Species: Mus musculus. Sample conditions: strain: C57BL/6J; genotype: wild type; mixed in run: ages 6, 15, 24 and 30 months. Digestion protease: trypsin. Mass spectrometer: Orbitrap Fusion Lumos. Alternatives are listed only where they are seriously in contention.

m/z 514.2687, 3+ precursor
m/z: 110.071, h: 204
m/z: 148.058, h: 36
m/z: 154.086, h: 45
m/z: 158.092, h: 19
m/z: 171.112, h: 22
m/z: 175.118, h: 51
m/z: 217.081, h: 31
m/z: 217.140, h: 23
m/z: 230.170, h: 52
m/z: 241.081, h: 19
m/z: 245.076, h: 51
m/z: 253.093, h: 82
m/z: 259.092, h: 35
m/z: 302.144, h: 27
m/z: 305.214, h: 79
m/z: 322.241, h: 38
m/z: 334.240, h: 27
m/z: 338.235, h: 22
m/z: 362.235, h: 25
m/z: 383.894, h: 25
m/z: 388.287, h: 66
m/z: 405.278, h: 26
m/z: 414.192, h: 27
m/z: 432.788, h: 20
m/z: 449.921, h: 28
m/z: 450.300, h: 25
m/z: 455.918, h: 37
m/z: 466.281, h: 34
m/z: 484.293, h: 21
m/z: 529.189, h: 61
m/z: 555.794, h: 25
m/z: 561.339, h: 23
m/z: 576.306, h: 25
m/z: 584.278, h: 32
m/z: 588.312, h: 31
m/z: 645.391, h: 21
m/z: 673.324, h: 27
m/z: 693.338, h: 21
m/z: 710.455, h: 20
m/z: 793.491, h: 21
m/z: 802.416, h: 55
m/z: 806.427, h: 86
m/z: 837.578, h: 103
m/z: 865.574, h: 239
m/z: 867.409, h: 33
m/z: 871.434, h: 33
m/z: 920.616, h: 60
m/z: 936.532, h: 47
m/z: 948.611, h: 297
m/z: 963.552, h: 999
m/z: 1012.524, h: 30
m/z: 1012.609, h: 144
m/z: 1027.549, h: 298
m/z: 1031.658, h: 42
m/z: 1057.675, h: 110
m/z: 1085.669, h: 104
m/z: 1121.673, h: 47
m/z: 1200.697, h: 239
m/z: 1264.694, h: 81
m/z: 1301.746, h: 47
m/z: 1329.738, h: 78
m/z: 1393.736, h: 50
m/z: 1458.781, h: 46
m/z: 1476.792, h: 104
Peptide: [TMTpro]-QK[TMTpro]M[Oxidation]HDEE (90%)
PTMs: a TMTpro tag on the N-terminus, a TMTpro tag on K2 and oxidation on M3 | Mass error: -0.4 ppm | Matched intensity: 36% | Protein match: Uncharacterized protein (Q61931) | Precursor neutral mass: 1539.784 Da | Residues whose order the peaks leave open: Q1-K2, H4-D5
Explained peaks: imm(H) at 110.071 | y1 at 148.058 | y2-H2O at 259.092 | tag ion at 305.214 | a1 at 405.278 | y4 at 529.189 | a2 at 837.578 | b2 at 865.574 | b3-CH4SO at 948.611 | b3 at 1012.609 | b4-CH4SO at 1085.669 | b5-CH4SO at 1200.697 | b5 at 1264.694 | b6-CH4SO at 1329.738 | b6 at 1393.736